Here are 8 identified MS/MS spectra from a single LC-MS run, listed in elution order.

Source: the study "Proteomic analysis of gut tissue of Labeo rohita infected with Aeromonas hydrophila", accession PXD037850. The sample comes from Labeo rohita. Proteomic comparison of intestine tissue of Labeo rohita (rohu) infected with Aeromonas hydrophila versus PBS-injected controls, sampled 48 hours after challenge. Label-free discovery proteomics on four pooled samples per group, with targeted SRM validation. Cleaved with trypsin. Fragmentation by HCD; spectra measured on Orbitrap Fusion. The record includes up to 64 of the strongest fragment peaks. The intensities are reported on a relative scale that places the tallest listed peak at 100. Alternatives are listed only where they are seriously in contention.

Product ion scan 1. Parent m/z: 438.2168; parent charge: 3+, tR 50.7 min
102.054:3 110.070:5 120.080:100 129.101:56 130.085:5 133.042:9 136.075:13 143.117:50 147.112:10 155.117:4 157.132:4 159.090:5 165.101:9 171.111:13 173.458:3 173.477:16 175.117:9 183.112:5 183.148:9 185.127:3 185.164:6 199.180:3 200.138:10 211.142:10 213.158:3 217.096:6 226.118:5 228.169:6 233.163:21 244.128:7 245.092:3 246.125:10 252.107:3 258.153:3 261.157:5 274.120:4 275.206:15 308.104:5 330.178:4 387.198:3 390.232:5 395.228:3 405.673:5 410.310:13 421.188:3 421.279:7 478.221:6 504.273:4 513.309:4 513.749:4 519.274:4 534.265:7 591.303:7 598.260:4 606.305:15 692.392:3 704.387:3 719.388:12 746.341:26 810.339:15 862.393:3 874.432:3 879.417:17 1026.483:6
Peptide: FNIKPDFEM(ox)R [85%]
Precursor mass error: +0.3 ppm | Intensity explained: 24% | Bond coverage: 3 of 9 | Residues whose order the peaks leave open: F1-K4, P5-D6, F7-M9
Identified fragments:
102.054 3 immonium E
110.070 5 ?
120.080 100 immonium F
129.101 56 ?
130.085 5 ?
133.042 9 ?
136.075 13 ?
143.117 50 ?
147.112 10 ?
155.117 4 ?
157.132 4 ?
159.090 5 ?
165.101 9 ?
171.111 13 ?
173.458 3 ?
173.477 16 ?
175.117 9 y(1)
183.112 5 ?
183.148 9 ?
185.127 3 ?
185.164 6 ?
199.180 3 ?
200.138 10 ?
211.142 10 ?
213.158 3 ?
217.096 6 y(3)-H2O^2+
226.118 5 ?
228.169 6 ?
233.163 21 ?
244.128 7 ?
245.092 3 b(2)-NH3
246.125 10 ?
252.107 3 ?
258.153 3 ?
261.157 5 ?
274.120 4 ?
275.206 15 ?
308.104 5 ?
330.178 4 ?
387.198 3 y(3)-CH4SO
390.232 5 ?
395.228 3 ?
405.673 5 y(6)^2+
410.310 13 ?
421.188 3 ?
421.279 7 ?
478.221 6 ?
504.273 4 ?
513.309 4 ?
513.749 4 ?
519.274 4 ?
534.265 7 y(4)-CH4SO
591.303 7 ?
598.260 4 y(4)
606.305 15 ?
692.392 3 ?
704.387 3 ?
719.388 12 ?
746.341 26 ?
810.339 15 y(6)
862.393 3 ?
874.432 3 ?
879.417 17 ?
1026.483 6 ?

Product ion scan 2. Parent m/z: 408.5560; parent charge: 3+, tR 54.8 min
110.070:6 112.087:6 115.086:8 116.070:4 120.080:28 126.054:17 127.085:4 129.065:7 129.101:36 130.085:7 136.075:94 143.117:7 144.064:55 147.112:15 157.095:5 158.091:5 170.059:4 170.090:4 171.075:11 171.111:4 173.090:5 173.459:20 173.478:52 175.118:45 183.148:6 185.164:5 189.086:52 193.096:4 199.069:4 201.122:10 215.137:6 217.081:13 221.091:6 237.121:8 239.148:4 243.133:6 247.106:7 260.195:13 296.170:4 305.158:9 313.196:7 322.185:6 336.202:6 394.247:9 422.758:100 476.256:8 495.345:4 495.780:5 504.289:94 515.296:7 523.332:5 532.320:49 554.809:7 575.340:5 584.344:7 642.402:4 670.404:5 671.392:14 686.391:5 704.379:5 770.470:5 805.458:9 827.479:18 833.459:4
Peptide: DTYGVRPLFR [99%]
Precursor mass error: +0.3 ppm | Intensity explained: 64% | Bond coverage: 7 of 9 | Residues whose order the peaks leave open: V5-R6, P7-L8
Identified fragments:
110.070 6 ?
112.087 6 immonium R-NH3
115.086 8 ?
116.070 4 ?
120.080 28 immonium F
126.054 17 ?
127.085 4 ?
129.065 7 ?
129.101 36 GV-CO internal
130.085 7 ?
136.075 94 immonium Y
143.117 7 ?
144.064 55 ?
147.112 15 ?
157.095 5 GV internal
158.091 5 y(1)-NH3
170.059 4 ?
170.090 4 ?
171.075 11 ?
171.111 4 ?
173.090 5 ?
173.459 20 ?
173.478 52 ?
175.118 45 y(1)
183.148 6 ?
185.164 5 ?
189.086 52 a(2)
193.096 4 YG-CO internal
199.069 4 b(2)-H2O
201.122 10 ?
215.137 6 ?
217.081 13 b(2)
221.091 6 YG internal
237.121 8 ?
239.148 4 ?
243.133 6 ?
247.106 7 ?
260.195 13 ?
296.170 4 ?
305.158 9 y(2)-NH3
313.196 7 GVR internal
322.185 6 y(2)
336.202 6 y(5)-NH3^2+
394.247 9 y(6)^2+
422.758 100 y(7)^2+
476.256 8 YGVR internal
495.345 4 ?
495.780 5 y(8)-NH3^2+
504.289 94 y(8)^2+
515.296 7 y(4)-NH3
523.332 5 ?
532.320 49 y(4)
554.809 7 y(9)^2+
575.340 5 ?
584.344 7 ?
642.402 4 ?
670.404 5 ?
671.392 14 y(5)-NH3
686.391 5 ?
704.379 5 ?
770.470 5 ?
805.458 9 ?
827.479 18 y(7)-NH3
833.459 4 ?

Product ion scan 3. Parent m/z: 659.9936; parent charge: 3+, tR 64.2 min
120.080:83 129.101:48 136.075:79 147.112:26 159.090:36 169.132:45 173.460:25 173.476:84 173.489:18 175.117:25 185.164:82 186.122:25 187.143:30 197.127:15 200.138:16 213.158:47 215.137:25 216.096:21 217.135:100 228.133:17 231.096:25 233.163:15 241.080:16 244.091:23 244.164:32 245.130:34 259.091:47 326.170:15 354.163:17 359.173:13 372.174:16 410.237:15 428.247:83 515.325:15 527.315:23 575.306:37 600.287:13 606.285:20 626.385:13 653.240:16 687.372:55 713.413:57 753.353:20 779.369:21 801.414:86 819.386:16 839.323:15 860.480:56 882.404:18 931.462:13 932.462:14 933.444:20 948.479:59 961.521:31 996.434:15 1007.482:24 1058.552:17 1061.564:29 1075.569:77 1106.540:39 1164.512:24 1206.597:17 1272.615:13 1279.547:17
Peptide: LTENIKDPADQFSWADK [90%]
Precursor mass error: +5.6 ppm | Intensity explained: 19% | Bond coverage: 7 of 16 | Residues whose order the peaks leave open: L1-T2, E3-K6, P8-A9, D10-Q11, S13-D16
Identified fragments:
120.080 83 immonium F
129.101 48 y(1)-H2O
136.075 79 ?
147.112 26 y(1)
159.090 36 immonium W
169.132 45 ?
173.460 25 ?
173.476 84 ?
173.489 18 ?
175.117 25 ?
185.164 82 ?
186.122 25 ?
187.143 30 a(2)
197.127 15 b(2)-H2O
200.138 16 ?
213.158 47 ?
215.137 25 b(2)
216.096 21 ?
217.135 100 ?
228.133 17 ?
231.096 25 ?
233.163 15 ?
241.080 16 ?
244.091 23 ?
244.164 32 ?
245.130 34 ?
259.091 47 ?
326.170 15 b(3)-H2O
354.163 17 ?
359.173 13 ?
372.174 16 ?
410.237 15 ?
428.247 83 ?
515.325 15 ?
527.315 23 ?
575.306 37 ?
600.287 13 ?
606.285 20 y(5)
626.385 13 ?
653.240 16 ?
687.372 55 ?
713.413 57 ?
753.353 20 y(6)
779.369 21 ?
801.414 86 ?
819.386 16 ?
839.323 15 ?
860.480 56 ?
882.404 18 y(15)^2+
931.462 13 ?
932.462 14 ?
933.444 20 ?
948.479 59 ?
961.521 31 ?
996.434 15 y(8)
1007.482 24 ?
1058.552 17 ?
1061.564 29 ?
1075.569 77 ?
1106.540 39 ?
1164.512 24 y(10)
1206.597 17 ?
1272.615 13 ?
1279.547 17 y(11)
Likely interfering peptide: IMNTFSVVPSPK, 2+, precursor 660.36. Ions: y(2) 244.164, b(2) 245.130, b(3) 359.173, y(4) 428.247, y(5) 527.315, y(6) 626.385, y(7) 713.413, y(8) 860.480, y(9) 961.521, y(10) 1075.569

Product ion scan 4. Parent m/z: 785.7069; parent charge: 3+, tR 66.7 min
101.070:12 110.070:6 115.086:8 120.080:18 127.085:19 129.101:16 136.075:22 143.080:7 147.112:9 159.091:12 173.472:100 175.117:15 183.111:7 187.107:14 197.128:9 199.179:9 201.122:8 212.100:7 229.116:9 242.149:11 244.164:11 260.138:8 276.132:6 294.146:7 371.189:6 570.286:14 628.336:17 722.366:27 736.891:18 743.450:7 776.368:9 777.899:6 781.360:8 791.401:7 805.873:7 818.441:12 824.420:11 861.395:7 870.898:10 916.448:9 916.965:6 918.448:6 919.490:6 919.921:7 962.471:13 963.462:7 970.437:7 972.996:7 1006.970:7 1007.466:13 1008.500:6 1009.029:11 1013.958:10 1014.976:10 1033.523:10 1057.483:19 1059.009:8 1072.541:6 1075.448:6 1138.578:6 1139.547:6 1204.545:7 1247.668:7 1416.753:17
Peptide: AAVSSTVELSEDEKQFAEQMR [90%]
Precursor mass error: -3.0 ppm | Intensity explained: 19% | Bond coverage: 8 of 20 | Residues whose order the peaks leave open: V7-E8, L9-Q15, F16-M20
Identified fragments:
101.070 12 immonium Q
110.070 6 ?
115.086 8 a(2)
120.080 18 immonium F
127.085 19 ?
129.101 16 ?
136.075 22 ?
143.080 7 b(2)
147.112 9 ?
159.091 12 ?
173.472 100 ?
175.117 15 y(1)
183.111 7 ?
187.107 14 ?
197.128 9 ?
199.179 9 ?
201.122 8 ?
212.100 7 ?
229.116 9 ?
242.149 11 b(3)
244.164 11 ?
260.138 8 ?
276.132 6 ?
294.146 7 ?
371.189 6 ?
570.286 14 ?
628.336 17 ?
722.366 27 ?
736.891 18 ?
743.450 7 ?
776.368 9 ?
777.899 6 ?
781.360 8 y(6)
791.401 7 ?
805.873 7 y(13)^2+
818.441 12 ?
824.420 11 ?
861.395 7 y(14)-H2O^2+
870.898 10 ?
916.448 9 ?
916.965 6 ?
918.448 6 ?
919.490 6 ?
919.921 7 y(15)^2+
962.471 13 ?
963.462 7 ?
970.437 7 y(16)^2+
972.996 7 ?
1006.970 7 ?
1007.466 13 ?
1008.500 6 ?
1009.029 11 ?
1013.958 10 y(17)^2+
1014.976 10 ?
1033.523 10 ?
1057.483 19 y(18)^2+
1059.009 8 ?
1072.541 6 ?
1075.448 6 ?
1138.578 6 ?
1139.547 6 ?
1204.545 7 ?
1247.668 7 ?
1416.753 17 ?

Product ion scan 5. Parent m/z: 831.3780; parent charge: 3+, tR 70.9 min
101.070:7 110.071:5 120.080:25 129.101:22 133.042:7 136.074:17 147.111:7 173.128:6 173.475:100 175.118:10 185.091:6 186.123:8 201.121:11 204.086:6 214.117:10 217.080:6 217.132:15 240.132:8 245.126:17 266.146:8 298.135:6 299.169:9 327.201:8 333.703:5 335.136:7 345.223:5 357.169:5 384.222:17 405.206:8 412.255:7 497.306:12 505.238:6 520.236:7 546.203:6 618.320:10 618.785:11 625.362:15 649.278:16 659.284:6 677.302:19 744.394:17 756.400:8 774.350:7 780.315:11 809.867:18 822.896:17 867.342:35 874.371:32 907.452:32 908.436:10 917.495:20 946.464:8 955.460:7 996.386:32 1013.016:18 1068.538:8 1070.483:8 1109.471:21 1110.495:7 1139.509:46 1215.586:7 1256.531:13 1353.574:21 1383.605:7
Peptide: KSSPTDEEPPAPFLESMEDETR [99%]
Precursor mass error: +2.4 ppm | Intensity explained: 37% | Bond coverage: 11 of 21 | Residues whose order the peaks leave open: K1-E8, P9-A11, E20-T21
Identified fragments:
101.070 7 ?
110.071 5 ?
120.080 25 immonium F
129.101 22 ?
133.042 7 ?
136.074 17 ?
147.111 7 ?
173.128 6 ?
173.475 100 ?
175.118 10 y(1)
185.091 6 ?
186.123 8 ?
201.121 11 ?
204.086 6 ?
214.117 10 ?
217.080 6 ?
217.132 15 ?
240.132 8 ?
245.126 17 ?
266.146 8 PPA internal
298.135 6 ?
299.169 9 ?
327.201 8 ?
333.703 5 ?
335.136 7 ?
345.223 5 ?
357.169 5 ?
384.222 17 ?
405.206 8 y(3)
412.255 7 ?
497.306 12 ?
505.238 6 ?
520.236 7 y(4)
546.203 6 ?
618.320 10 ?
618.785 11 b(12)^2+
625.362 15 ?
649.278 16 y(5)
659.284 6 ?
677.302 19 y(11)^2+
744.394 17 ?
756.400 8 ?
774.350 7 ?
780.315 11 y(6)
809.867 18 y(14)^2+
822.896 17 ?
867.342 35 y(7)
874.371 32 b(8)
907.452 32 ?
908.436 10 ?
917.495 20 ?
946.464 8 ?
955.460 7 ?
996.386 32 y(8)
1013.016 18 ?
1068.538 8 ?
1070.483 8 ?
1109.471 21 y(9)
1110.495 7 ?
1139.509 46 b(11)
1215.586 7 ?
1256.531 13 y(10)
1353.574 21 y(11)
1383.605 7 ?

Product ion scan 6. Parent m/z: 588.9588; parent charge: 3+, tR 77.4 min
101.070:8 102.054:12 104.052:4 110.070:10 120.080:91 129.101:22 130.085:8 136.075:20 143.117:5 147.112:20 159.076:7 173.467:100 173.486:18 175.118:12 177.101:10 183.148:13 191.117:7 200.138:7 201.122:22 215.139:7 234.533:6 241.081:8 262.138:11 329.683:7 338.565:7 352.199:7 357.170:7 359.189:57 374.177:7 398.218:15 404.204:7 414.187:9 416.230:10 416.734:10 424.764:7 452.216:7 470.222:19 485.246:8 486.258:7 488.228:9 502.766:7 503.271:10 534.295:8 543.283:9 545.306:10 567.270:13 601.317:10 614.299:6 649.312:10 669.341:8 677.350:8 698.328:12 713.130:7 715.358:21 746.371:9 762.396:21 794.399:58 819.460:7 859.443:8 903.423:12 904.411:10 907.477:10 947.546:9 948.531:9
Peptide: FLHSFVDGFNLEPDK [99%]
Precursor mass error: +1.5 ppm | Intensity explained: 40% | Bond coverage: 10 of 14 | Residues whose order the peaks leave open: F1-H3, V6-G8
Identified fragments:
101.070 8 ?
102.054 12 immonium E
104.052 4 ?
110.070 10 immonium H
120.080 91 immonium F
129.101 22 y(1)-H2O
130.085 8 y(1)-NH3
136.075 20 ?
143.117 5 ?
147.112 20 y(1)
159.076 7 ?
173.467 100 ?
173.486 18 ?
175.118 12 ?
177.101 10 ?
183.148 13 ?
191.117 7 ?
200.138 7 ?
201.122 22 ?
215.139 7 ?
234.533 6 ?
241.081 8 ?
262.138 11 y(2)
329.683 7 ?
338.565 7 ?
352.199 7 ?
357.170 7 ?
359.189 57 y(3)
374.177 7 ?
398.218 15 b(3)
404.204 7 ?
414.187 9 ?
416.230 10 ?
416.734 10 ?
424.764 7 ?
452.216 7 b(8)^2+
470.222 19 y(4)-H2O
485.246 8 b(4)
486.258 7 ?
488.228 9 y(4)
502.766 7 ?
503.271 10 ?
534.295 8 ?
543.283 9 ?
545.306 10 ?
567.270 13 y(10)^2+
601.317 10 y(5)
614.299 6 b(5)-H2O
649.312 10 ?
669.341 8 ?
677.350 8 ?
698.328 12 y(6)-NH3
713.130 7 ?
715.358 21 y(6)
746.371 9 ?
762.396 21 ?
794.399 58 ?
819.460 7 ?
859.443 8 ?
903.423 12 b(8)
904.411 10 ?
907.477 10 ?
947.546 9 ?
948.531 9 ?
Likely interfering peptide: LDKEYLPIGGLADFSK, 3+, precursor 589.32. Ions: b(5) 649.312, b(6) 762.396, y(8) 794.399, b(7) 859.443, y(9) 907.477

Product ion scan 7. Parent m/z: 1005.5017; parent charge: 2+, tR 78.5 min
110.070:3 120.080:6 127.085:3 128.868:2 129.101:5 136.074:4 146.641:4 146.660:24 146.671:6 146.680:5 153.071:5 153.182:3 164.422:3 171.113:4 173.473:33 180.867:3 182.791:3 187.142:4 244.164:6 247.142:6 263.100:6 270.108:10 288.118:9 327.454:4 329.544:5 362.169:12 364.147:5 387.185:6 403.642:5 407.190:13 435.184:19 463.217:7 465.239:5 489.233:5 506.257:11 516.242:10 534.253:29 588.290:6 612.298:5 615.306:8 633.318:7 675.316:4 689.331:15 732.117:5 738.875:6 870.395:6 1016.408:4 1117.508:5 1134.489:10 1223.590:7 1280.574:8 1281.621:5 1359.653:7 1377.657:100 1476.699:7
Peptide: ATDFVVPGPGTVEMTYTPK [90%]
Precursor mass error: +3.6 ppm | Intensity explained: 62% | Bond coverage: 6 of 18 | Residues whose order the peaks leave open: A1-D3, P7-G8, P9-T17, P18-K19
Identified fragments:
110.070 3 ?
120.080 6 immonium F
127.085 3 ?
128.868 2 ?
129.101 5 y(1)-H2O
136.074 4 immonium Y
146.641 4 ?
146.660 24 ?
146.671 6 ?
146.680 5 ?
153.071 5 ?
153.182 3 ?
164.422 3 ?
171.113 4 ?
173.473 33 ?
180.867 3 ?
182.791 3 ?
187.142 4 ?
244.164 6 y(2)
247.142 6 FV internal
263.100 6 DF internal
270.108 10 b(3)-H2O
288.118 9 b(3)
327.454 4 ?
329.544 5 ?
362.169 12 DFV internal
364.147 5 TDF internal
387.185 6 GTVE internal
403.642 5 ?
407.190 13 a(4)
435.184 19 b(4)
463.217 7 TDFV internal
465.239 5 ?
489.233 5 ?
506.257 11 a(5)
516.242 10 b(5)-H2O
534.253 29 b(5)
588.290 6 ?
612.298 5 y(11)^2+
615.306 8 b(6)-H2O
633.318 7 b(6)
675.316 4 ?
689.331 15 y(13)^2+
732.117 5 ?
738.875 6 y(14)^2+
870.395 6 ?
1016.408 4 ?
1117.508 5 ?
1134.489 10 ?
1223.590 7 y(11)
1280.574 8 ?
1281.621 5 ?
1359.653 7 y(13)-H2O
1377.657 100 y(13)
1476.699 7 ?

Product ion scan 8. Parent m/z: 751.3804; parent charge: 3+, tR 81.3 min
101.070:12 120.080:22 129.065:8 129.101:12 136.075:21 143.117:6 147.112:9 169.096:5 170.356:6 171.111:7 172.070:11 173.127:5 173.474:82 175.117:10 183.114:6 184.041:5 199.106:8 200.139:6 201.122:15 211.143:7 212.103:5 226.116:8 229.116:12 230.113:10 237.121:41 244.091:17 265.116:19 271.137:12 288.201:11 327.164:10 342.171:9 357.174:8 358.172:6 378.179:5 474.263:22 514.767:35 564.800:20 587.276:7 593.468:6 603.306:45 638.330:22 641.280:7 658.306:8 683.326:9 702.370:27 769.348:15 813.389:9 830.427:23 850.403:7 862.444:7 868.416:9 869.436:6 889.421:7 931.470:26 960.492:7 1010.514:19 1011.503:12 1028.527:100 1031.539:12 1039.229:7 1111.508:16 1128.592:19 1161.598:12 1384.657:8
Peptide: TYFTQQVGADLPTQVEGELR [99%]
Precursor mass error: +3.2 ppm | Intensity explained: 63% | Bond coverage: 13 of 19 | Residues whose order the peaks leave open: T1-Y2, F3-Q5, G8-D10, G17-E18
Identified fragments:
101.070 12 immonium Q
120.080 22 immonium F
129.065 8 GA internal
129.101 12 ?
136.075 21 immonium Y
143.117 6 ?
147.112 9 ?
169.096 5 ?
170.356 6 ?
171.111 7 PT-CO internal
172.070 11 ?
173.127 5 ?
173.474 82 ?
175.117 10 y(1)
183.114 6 ?
184.041 5 ?
199.106 8 PT internal
200.139 6 ?
201.122 15 DL-CO internal
211.143 7 LP internal
212.103 5 ?
226.116 8 ?
229.116 12 DL internal
230.113 10 TQ internal
237.121 41 a(2)
244.091 17 GAD internal
265.116 19 b(2)
271.137 12 ?
288.201 11 y(2)
327.164 10 PTQ internal
342.171 9 ?
357.174 8 QVE internal
358.172 6 TQQ internal
378.179 5 ?
474.263 22 y(4)
514.767 35 y(9)^2+
564.800 20 ?
587.276 7 ?
593.468 6 ?
603.306 45 y(5)
638.330 22 ?
641.280 7 b(5)
658.306 8 ?
683.326 9 ?
702.370 27 y(6)
769.348 15 b(6)
813.389 9 ?
830.427 23 y(7)
850.403 7 b(7)-H2O
862.444 7 ?
868.416 9 b(7)
869.436 6 ?
889.421 7 ?
931.470 26 y(8)
960.492 7 ?
1010.514 19 y(9)-H2O
1011.503 12 y(9)-NH3
1028.527 100 y(9)
1031.539 12 ?
1039.229 7 ?
1111.508 16 b(10)
1128.592 19 ?
1161.598 12 ?
1384.657 8 ?